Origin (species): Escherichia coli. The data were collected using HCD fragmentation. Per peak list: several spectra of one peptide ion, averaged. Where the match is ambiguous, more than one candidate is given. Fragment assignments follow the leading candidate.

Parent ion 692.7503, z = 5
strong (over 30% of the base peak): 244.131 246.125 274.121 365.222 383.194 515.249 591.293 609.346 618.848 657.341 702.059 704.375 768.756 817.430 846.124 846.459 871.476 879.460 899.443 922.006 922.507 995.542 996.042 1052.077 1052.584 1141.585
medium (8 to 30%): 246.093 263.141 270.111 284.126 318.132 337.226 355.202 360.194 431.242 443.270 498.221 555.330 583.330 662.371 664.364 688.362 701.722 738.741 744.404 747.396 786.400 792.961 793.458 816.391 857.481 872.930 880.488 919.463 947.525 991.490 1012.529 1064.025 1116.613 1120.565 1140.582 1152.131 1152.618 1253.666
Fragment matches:
431.242: y3 +HFK
657.341: y5 +PE
899.443: y7 +NQ
1012.529: y8 +I
919.463: y22+++
591.293: b6
704.375: b7 +L
Putative peptide: AHPADVLPQEMDKLREMMLELINQPEHFK (60%)